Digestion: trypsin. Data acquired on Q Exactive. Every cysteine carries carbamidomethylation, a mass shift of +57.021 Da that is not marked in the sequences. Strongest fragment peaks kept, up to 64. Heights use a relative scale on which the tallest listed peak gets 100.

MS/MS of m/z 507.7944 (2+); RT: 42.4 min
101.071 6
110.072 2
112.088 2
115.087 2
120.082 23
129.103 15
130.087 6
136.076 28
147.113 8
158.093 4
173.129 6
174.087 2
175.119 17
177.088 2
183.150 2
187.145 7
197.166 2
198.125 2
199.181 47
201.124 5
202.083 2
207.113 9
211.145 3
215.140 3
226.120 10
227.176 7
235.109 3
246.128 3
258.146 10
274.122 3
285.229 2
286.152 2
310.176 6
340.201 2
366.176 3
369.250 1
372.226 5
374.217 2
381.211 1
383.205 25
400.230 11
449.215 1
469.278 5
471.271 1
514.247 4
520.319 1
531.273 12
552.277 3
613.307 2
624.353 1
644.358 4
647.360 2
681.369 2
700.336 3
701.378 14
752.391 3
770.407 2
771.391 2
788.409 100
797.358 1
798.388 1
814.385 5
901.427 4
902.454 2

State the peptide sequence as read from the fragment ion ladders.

Precursor m/z 507.7944 at 2+ works out to 1013.574 Da neutral mass.

The y series is read from the C-terminus and starts from water plus a proton (19.018):
y1 175.119: +156.101 = R
y3 400.230: +225.111 = a mass that would fit P + Q
y4 531.273: +131.043 = M
y5 644.358: +113.085 = L/I
y6 701.378: +57.020 = G
y7 788.409: +87.031 = S
Between the last y ion and the whole peptide (MH+): 226.17 = a mass that would fit L/I + L/I

So far the sequence reads [gap 226.17]SGLM[gap 225.111]R, with masses in place of the unread parts. L stands for leucine or isoleucine, which have the same mass.

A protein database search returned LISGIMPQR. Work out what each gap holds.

Gap 226.17 -> LI (226.168)
Gap 225.111 -> PQ (225.111)
Whole peptide: calculated 1013.569 Da, measured 1013.574.

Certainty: 99%
Explained peaks:
y(1)+ +R	175.12
y(3)+ +PQ	400.23
y(4)+ +M	531.27
y(5)+ +I	644.36
y(6)+ +G	701.38
y(7)+ +S	788.41
b(2)+ +LI	227.18
y(1)-NH3+	158.09
y(2)-NH3+	286.15
y(3)-NH3+	383.21
y(4)-NH3+	514.25
y(7)-H2O+	770.41
y(7)-NH3+	771.39
a(2)+	199.18
int IS-CO	173.13
int PQ-CO	198.13
int IS	201.12
int PQ	226.12
int ISG	258.15
imm. Q	101.07
imm. R-NH3	112.09